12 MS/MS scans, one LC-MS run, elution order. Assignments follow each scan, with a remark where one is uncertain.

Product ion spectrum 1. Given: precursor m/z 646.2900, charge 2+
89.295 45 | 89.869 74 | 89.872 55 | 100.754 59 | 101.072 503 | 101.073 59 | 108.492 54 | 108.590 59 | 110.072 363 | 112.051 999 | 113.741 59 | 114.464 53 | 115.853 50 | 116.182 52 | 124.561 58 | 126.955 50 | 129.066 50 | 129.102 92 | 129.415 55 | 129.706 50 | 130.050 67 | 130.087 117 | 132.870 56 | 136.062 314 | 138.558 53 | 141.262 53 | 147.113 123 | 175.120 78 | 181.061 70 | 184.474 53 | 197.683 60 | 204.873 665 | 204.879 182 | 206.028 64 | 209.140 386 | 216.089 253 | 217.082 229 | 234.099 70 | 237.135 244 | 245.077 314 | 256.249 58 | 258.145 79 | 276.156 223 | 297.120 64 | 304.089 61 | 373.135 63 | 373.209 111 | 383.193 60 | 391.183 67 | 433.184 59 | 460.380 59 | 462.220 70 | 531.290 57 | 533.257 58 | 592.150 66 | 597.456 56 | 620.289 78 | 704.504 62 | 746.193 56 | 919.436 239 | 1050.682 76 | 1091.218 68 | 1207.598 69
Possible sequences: {"DEQGELSAADEK": "90%"}
Modified residues: none | Share of listed intensity explained: 28% | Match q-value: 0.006 | Observed mass: 1290.565 Da
Peak labels: 101.072 (Q immonium), 129.102 (y1-H2O), 130.087 (y1-NH3), 147.113 (y1), 217.082 (a2), 245.077 (b2), 258.145 (y2-H2O), 276.156 (y2), 373.135 (b3), 391.183 (y3), 462.220 (y4), 533.257 (y5), 620.289 (y6), 919.436 (y9)

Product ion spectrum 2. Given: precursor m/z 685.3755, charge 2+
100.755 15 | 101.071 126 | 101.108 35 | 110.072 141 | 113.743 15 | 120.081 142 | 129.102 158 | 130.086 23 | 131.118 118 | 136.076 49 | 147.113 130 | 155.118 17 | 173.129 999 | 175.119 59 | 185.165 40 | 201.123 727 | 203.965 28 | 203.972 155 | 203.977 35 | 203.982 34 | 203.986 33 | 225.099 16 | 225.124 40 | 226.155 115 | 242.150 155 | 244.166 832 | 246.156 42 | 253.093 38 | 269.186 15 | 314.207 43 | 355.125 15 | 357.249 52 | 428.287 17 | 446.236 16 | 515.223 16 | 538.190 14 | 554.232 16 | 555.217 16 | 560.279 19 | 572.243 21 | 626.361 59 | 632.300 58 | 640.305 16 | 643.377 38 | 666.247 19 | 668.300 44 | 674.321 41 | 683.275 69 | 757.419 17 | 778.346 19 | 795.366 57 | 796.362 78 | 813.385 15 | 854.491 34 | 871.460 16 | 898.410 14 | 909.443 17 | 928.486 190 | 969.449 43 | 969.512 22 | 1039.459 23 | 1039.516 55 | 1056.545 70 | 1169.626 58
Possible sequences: not identified
Observed mass: 1368.736 Da

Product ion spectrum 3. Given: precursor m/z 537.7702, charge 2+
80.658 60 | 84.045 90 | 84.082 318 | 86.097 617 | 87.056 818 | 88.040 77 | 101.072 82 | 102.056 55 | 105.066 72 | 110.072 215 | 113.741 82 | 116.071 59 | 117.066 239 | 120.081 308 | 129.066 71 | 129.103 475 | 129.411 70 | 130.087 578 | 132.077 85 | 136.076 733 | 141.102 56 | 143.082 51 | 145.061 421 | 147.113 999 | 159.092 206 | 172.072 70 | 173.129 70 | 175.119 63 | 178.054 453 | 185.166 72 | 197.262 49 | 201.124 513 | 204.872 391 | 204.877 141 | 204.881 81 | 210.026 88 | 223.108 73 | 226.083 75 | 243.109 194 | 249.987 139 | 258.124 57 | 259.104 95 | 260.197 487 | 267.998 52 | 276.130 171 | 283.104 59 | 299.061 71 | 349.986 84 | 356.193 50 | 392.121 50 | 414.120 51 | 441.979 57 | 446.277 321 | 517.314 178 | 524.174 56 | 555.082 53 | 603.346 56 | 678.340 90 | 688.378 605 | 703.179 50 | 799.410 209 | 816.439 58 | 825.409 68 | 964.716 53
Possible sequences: no reliable match
Observed mass: 1073.526 Da

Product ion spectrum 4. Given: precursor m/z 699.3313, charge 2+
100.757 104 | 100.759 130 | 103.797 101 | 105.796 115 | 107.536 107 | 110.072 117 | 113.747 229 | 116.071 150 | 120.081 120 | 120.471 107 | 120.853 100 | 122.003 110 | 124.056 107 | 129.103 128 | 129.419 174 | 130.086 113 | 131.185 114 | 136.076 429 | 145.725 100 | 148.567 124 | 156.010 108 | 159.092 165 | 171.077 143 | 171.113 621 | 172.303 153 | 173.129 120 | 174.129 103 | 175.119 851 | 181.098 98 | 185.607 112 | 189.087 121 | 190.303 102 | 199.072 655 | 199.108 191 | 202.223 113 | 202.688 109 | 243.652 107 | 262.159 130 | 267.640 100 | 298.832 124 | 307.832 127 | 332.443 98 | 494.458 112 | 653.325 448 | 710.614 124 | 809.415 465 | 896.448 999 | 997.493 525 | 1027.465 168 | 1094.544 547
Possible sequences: {"DTSPTSGVTYVDR": "98%"}
Modified residues: none | Share of listed intensity explained: 56% | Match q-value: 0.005 | Observed mass: 1396.648 Da
Peak labels: 136.076 (Y immonium), 171.113 (PT-CO internal), 175.119 (y1), 181.098 (PT-H2O internal), 189.087 (a2), 199.072 (b2-H2O), 199.108 (PT internal), 653.325 (y5), 809.415 (y7), 896.448 (y8), 997.493 (y9), 1094.544 (y10)

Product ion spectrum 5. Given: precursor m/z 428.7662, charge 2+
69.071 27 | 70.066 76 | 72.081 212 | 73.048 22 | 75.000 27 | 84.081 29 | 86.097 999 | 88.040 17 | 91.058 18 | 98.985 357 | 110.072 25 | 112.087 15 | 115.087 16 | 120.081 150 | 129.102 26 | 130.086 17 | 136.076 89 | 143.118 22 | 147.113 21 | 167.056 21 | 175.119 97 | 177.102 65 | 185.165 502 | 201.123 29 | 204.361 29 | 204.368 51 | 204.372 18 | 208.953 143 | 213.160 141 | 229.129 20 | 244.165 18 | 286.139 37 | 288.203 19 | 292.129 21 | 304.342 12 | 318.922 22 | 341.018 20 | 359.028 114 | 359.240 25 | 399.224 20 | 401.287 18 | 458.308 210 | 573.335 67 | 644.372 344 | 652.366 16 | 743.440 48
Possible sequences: {"IVADVLAR": "95%"}
Modified residues: none | Share of listed intensity explained: 64% | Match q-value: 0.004 | Observed mass: 855.518 Da
Peak labels: 72.081 (V immonium), 86.097 (L/I immonium), 88.040 (D immonium), 112.087 (R-NH3 immonium), 175.119 (y1), 185.165 (a2), 213.160 (b2), 229.129 (y2-NH3), 286.139 (VAD internal), 359.240 (y3), 399.224 (b4), 458.308 (y4), 573.335 (y5), 644.372 (y6), 743.440 (y7)

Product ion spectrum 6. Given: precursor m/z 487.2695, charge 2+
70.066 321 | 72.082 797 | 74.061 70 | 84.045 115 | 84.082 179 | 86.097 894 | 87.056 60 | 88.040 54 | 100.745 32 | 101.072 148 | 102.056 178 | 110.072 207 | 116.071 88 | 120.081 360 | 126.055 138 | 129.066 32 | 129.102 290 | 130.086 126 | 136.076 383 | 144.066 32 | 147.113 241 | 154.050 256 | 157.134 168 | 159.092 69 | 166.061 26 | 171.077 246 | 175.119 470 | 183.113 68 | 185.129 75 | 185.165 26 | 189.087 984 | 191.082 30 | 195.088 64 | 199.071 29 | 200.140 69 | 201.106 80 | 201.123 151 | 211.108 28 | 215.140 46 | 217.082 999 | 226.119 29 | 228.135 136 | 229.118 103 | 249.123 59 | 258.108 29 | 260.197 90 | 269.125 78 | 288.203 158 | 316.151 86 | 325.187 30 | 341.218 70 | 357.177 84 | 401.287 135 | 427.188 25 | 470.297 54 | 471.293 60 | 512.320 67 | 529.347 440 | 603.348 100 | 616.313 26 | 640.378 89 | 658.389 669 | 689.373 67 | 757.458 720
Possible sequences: {"TDVQELIR": "55%", "TDVEQLIR": "10%"}
Observed mass: 972.524 Da
Peak labels, taking the likeliest candidate: 72.082 (V immonium), 74.061 (a1), 84.045 (E-H2O immonium), 86.097 (L/I immonium), 88.040 (D immonium), 101.072 (Q immonium), 102.056 (E immonium), 175.119 (y1), 189.087 (a2), 199.071 (b2-H2O), 200.140 (VQ-CO internal), 217.082 (b2), 228.135 (VQ internal), 258.108 (QE internal), 288.203 (y2), 316.151 (b3), 357.177 (VQE internal), 401.287 (y3), 512.320 (y4-H2O), 640.378 (y5-H2O), 658.389 (y5), 757.458 (y6)

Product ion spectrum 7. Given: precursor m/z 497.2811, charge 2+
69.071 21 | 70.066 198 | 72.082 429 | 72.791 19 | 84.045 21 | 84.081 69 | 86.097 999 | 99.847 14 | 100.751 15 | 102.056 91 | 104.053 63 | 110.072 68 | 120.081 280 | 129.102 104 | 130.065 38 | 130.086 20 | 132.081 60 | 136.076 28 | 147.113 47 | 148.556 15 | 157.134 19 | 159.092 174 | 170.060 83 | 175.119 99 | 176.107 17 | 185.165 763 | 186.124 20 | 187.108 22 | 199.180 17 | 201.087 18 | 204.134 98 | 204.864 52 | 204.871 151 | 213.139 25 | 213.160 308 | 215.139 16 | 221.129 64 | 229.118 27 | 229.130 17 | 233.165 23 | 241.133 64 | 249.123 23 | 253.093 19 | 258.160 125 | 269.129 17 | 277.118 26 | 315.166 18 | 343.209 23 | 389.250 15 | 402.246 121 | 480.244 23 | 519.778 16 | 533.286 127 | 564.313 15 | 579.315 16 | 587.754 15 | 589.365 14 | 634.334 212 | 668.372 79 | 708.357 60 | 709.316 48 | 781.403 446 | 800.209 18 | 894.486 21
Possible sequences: {"VIFTMGVAR": "95%"}
Modified residues: none | Share of listed intensity explained: 64% | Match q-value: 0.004 | Observed mass: 992.548 Da
Peak labels: 72.082 (V immonium), 86.097 (L/I immonium), 104.053 (M immonium), 120.081 (F immonium), 175.119 (y1), 185.165 (a2), 213.160 (b2), 221.129 (FT-CO internal), 229.130 (y2-NH3), 249.123 (FT internal), 402.246 (y4), 533.286 (y5), 634.334 (y6), 781.403 (y7), 894.486 (y8)

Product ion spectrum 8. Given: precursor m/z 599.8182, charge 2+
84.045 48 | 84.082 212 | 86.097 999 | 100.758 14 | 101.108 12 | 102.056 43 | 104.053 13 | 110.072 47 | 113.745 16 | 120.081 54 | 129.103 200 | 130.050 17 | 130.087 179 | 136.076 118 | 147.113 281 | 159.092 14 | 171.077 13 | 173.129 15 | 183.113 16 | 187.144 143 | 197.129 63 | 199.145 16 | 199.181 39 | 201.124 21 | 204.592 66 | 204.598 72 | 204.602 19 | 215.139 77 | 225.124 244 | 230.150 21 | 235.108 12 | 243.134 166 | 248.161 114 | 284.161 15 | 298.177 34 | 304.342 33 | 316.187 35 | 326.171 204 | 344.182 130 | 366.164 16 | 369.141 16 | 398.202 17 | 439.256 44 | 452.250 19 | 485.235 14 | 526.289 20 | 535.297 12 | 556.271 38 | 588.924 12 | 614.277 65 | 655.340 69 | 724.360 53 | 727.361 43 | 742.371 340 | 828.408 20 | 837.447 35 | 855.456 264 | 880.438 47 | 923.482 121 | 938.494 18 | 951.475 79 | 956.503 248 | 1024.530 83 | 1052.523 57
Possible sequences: unassigned
Observed mass: 1197.622 Da

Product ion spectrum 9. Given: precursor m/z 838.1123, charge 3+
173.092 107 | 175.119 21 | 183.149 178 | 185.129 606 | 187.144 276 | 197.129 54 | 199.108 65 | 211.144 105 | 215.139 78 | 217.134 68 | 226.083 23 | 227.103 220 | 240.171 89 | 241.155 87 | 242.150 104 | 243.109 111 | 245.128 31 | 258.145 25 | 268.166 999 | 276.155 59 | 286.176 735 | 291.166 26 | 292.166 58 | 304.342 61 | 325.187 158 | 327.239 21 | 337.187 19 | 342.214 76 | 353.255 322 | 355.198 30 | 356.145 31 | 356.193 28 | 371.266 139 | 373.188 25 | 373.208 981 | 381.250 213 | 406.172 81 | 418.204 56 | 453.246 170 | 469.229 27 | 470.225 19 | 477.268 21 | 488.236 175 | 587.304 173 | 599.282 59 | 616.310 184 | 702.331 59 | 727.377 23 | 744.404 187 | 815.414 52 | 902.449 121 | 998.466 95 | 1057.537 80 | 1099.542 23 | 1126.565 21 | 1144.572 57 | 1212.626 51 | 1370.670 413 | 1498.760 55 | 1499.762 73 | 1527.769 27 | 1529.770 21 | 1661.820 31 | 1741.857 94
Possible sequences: unidentified
Observed mass: 2511.315 Da

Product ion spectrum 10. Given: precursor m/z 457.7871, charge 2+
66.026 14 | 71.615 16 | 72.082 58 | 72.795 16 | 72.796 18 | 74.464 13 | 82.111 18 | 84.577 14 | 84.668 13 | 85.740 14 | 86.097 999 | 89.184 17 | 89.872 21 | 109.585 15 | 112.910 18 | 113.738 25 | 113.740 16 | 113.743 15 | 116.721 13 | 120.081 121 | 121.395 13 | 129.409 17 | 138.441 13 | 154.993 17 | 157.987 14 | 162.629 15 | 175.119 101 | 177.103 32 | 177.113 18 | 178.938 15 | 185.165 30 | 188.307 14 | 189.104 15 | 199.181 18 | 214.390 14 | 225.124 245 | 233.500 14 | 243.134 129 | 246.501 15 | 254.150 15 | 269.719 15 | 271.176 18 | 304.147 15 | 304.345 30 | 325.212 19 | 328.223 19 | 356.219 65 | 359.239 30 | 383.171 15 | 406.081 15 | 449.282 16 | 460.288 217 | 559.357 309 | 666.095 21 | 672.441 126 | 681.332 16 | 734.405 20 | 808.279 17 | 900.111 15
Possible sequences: unidentified
Observed mass: 913.560 Da

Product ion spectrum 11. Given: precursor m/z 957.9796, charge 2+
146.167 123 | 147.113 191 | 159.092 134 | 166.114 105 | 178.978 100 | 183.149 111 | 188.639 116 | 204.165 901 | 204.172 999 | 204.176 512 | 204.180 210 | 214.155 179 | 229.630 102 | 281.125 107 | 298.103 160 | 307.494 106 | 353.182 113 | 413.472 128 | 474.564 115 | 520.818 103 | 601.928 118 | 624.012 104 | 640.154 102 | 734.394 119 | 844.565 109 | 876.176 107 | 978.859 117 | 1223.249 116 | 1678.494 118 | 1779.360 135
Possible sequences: no confident match
Observed mass: 1913.945 Da

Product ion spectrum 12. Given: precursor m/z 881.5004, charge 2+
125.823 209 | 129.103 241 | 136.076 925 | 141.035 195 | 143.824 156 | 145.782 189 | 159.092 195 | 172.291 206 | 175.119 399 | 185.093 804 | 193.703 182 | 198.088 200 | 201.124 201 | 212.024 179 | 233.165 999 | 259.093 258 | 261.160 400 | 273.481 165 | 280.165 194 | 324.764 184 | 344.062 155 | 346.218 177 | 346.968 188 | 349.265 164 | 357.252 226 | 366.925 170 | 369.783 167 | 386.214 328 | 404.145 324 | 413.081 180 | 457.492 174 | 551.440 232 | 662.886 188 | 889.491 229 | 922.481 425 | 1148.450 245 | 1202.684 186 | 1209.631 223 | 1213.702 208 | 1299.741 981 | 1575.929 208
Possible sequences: {"FLTTPSILYNLLPNR": "75%"}
Observed mass: 1760.986 Da
Peak labels: 136.076 (Y immonium), 175.119 (y1), 233.165 (a2), 261.160 (b2), 386.214 (y3), 889.491 (y7), 1202.684 (y10), 1299.741 (y11)

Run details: Proteolysis was carried out with trypsin. Data acquired on Q Exactive.